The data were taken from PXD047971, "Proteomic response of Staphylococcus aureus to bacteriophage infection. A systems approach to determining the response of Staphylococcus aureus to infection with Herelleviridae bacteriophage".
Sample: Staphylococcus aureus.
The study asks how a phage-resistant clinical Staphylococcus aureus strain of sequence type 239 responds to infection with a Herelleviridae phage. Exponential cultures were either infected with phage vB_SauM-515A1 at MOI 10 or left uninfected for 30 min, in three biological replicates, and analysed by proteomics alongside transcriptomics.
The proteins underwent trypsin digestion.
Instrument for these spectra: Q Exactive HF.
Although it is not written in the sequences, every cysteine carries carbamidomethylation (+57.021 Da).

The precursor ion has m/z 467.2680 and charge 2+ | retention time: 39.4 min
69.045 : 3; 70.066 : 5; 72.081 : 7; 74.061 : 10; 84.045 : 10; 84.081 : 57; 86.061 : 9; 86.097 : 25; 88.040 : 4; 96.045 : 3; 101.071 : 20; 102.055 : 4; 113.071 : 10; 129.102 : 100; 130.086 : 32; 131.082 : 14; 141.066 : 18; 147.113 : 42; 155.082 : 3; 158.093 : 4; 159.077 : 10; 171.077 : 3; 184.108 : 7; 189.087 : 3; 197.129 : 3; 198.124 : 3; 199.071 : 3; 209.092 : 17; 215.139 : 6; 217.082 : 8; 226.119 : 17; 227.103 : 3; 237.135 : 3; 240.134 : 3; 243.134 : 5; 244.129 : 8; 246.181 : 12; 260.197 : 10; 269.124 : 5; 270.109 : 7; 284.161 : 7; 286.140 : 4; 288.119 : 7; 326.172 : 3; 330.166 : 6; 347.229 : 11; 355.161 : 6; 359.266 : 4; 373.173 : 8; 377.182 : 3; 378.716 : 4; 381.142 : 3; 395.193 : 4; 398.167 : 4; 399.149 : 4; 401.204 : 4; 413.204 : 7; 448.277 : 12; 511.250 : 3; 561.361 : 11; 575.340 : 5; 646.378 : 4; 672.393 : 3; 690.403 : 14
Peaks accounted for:
147.11 y1
260.20 y2
347.23 y3
448.28 y4
561.36 y5
690.40 y6
244.13 b2
373.17 b3
129.10 y1-H2O
130.09 y1-NH3
672.39 y6-H2O
226.12 b2-H2O
227.10 b2-NH3
355.16 b3-H2O
88.04 a1
74.06 T immonium
84.05 E-H2O immonium
84.08 K-NH3 immonium
86.10 L/I immonium
102.06 E immonium
What it could be:
- DKEITSLK (99%)
PTMs: none | Calculated mass: 932.5179 Da | Error: +3.8 ppm | Backbone bonds with an ion: 6 of 7 | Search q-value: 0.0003 | From protein: Alanine--tRNA ligase (alaS, P67010) | Neutral mass: 932.521 Da